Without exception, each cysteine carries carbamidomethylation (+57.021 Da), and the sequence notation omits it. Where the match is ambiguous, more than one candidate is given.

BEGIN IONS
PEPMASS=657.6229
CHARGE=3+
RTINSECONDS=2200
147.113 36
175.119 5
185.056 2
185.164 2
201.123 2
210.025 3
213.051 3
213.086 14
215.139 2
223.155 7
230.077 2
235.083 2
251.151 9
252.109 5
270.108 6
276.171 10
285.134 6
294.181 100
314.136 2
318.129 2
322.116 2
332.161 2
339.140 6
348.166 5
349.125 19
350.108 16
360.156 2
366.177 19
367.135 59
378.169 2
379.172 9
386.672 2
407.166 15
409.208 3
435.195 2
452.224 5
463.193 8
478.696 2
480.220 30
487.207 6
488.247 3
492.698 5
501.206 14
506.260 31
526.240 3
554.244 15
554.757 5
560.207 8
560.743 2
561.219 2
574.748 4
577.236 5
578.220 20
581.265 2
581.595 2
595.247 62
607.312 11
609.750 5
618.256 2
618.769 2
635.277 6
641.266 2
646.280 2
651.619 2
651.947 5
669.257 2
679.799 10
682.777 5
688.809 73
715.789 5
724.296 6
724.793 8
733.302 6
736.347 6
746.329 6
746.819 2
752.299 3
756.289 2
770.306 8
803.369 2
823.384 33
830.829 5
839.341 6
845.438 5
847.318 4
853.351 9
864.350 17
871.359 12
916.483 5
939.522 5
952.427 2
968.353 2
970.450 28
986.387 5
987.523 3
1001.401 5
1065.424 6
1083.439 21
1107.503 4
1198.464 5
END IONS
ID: DNHIDPGDHFSETPDFK [0.99]
Monoisotopic mass: 1969.8442 Da
Precursor error: +1.3 ppm
Matched intensity: 79%
Bond coverage: 13 of 16
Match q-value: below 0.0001
Protein: nicotinamidase (RAM_39660, A0A9R0P536)
Location: 49-65
Observed mass: 1969.847 Da
Order not fixed by the main ion series: D1-N2, P6-D8
What each peak is: [(147.11, "y1"), (294.18, "y2"), (409.21, "y3"), (506.26, "y4"), (607.31, "y5"), (736.35, "y6"), (823.38, "y7"), (970.45, "y8"), (1107.50, "y9"), (688.81, "y12++"), (746.33, "y13++"), (581.27, "y15+++"), (230.08, "b2"), (367.14, "b3"), (480.22, "b4"), (595.25, "b5"), (864.35, "b8"), (1001.40, "b9"), (501.21, "b9++"), (618.26, "b11++"), (682.78, "b12++"), (733.30, "b13++"), (839.34, "b15++"), (276.17, "y2-H2O"), (488.25, "y4-H2O"), (679.80, "y12-H2O++"), (213.05, "b2-NH3"), (349.13, "b3-H2O"), (350.11, "b3-NH3"), (463.19, "b4-NH3"), (577.24, "b5-H2O"), (578.22, "b5-NH3"), (847.32, "b8-NH3"), (492.70, "b9-NH3++"), (724.30, "b13-H2O++"), (724.79, "b13-NH3++"), (830.83, "b15-NH3++"), (339.14, "a3"), (452.22, "a4"), (651.62, "prec-H2O+++"), (651.95, "prec-NH3+++"), (213.09, "DP internal"), (223.16, "HI-CO internal"), (251.15, "HI internal"), (252.11, "NH internal"), (270.11, "DPG internal"), (285.13, "HF internal"), (314.14, "TPD internal"), (318.13, "SET internal"), (360.16, "PDF internal"), (366.18, "HID internal"), (407.17, "PGDH internal"), (641.27, "PGDHFS internal"), (581.60, "y15+++ iso1")]

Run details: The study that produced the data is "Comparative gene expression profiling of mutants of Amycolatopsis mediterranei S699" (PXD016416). Taxon: Amycolatopsis mediterranei S699. Conditions of this sample: material: cells. Proteolytic enzyme: trypsin. MS/MS acquired on Q Exactive.